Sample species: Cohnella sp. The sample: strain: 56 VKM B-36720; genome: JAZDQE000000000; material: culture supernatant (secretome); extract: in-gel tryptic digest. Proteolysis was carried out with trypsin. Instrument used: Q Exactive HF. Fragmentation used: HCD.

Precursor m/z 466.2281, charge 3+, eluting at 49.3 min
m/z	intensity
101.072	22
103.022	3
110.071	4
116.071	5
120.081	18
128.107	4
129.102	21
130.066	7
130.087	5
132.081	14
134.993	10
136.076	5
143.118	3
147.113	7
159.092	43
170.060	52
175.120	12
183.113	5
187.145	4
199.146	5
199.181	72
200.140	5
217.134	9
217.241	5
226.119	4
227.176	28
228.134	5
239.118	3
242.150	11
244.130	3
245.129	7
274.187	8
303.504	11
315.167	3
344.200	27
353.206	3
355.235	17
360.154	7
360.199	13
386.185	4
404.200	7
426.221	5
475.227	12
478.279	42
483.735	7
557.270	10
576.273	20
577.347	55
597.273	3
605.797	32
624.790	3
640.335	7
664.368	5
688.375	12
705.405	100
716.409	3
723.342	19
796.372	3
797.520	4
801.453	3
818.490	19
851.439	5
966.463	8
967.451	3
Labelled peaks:
175.120: y1 +R
360.199: y3 +AN
475.227: y4 +D
576.273: y5 +T
723.342: y6 +F
851.439: y7 +K
426.221: y7^2
966.463: y8 +D
483.735: y8^2
557.270: y9^2 +F
605.797: y10^2 +P
404.200: y10^3
360.154: internal-PFD
120.081: Imm-F
159.092: Imm-W
Suggested sequence: WPFDKFTDANR
Est. probability: 0.99
Molecular formula: C65H89N17O18
Mass error: +3.8 ppm
Matched intensity: 24%
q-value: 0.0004
Source protein: Carbamoyl phosphate synthase large chain (carB, A0ABT6TIZ2)
Order not shown by the fragments: A9-N10
Probably mixed in: ILQVGFVR, 2+, precursor 466.29. Ions: b2 227.176, y2 274.187, b3 355.235, y4 478.279, y5 577.347, y6 705.405, y7 818.490